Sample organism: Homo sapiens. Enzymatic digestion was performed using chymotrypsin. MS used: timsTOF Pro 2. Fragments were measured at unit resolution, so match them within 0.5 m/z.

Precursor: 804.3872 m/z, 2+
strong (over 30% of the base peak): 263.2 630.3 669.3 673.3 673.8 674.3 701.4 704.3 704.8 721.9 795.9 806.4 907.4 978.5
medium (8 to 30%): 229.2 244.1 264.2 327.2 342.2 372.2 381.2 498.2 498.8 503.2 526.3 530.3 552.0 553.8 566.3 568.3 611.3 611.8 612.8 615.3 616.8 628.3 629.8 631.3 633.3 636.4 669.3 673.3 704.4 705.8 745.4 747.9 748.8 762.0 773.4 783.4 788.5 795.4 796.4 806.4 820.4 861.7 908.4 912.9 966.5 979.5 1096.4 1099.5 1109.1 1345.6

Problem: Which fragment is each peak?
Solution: 244.1 is a3, 263.2 is y2, 553.8 is y11 2+, 611.3 is y12 2+, 629.8 is b13 2+, 630.3 is b6, 631.3 is b6 isotope, 673.3 is a7, 701.4 is b7, 704.3 is y14 2+, 721.9 is b15 2+, 745.4 is y7-H2O, 747.9 is y15 2+, 788.5 is b8, 795.4 is precursor-H2O 2+, 820.4 is y8, 907.4 is y9, 908.4 is y9 isotope, 978.5 is y10, 979.5 is y10 isotope, 1345.6 is b14

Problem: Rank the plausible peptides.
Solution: LSADDKASGRGAESPF (99%)

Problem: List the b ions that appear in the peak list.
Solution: b6, b7, b8, b13, b14 and b15.